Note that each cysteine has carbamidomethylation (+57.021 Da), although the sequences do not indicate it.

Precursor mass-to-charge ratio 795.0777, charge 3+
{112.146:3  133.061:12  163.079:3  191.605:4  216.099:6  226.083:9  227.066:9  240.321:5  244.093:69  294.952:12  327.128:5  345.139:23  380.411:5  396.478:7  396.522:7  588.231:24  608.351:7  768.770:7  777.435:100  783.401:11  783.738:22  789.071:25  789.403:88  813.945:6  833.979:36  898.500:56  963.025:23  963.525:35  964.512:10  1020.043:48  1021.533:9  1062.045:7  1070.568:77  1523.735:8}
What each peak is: a2 216.099, b2-H2O 226.083, b2-NH3 227.066, b2 244.093, b3-H2O 327.128, b3 345.139, b5 588.231, y13++ 777.435, precursor-H2O+++ 789.071, precursor-NH3+++ 789.403, y14++ 833.979, y15++ 898.500, y16++ 963.025, y16++ iso1 963.525, y17++ 1020.043, y18-NH3++ 1062.045, y18++ 1070.568
Best candidate: DQTNEELPEITEVPESIKRR
Match probability: 0.90
PTMs: none | Monoisotopic mass: 2382.2027 Da | Explained intensity: 82% | Protein's organism: Homo sapiens | Neutral mass: 2382.211 Da | Residues whose order the peaks leave open: D1-Q2, P8-R20

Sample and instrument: The biological source of the sample is Homo sapiens. enzyme=trypsin. Ion dissociation was performed by HCD.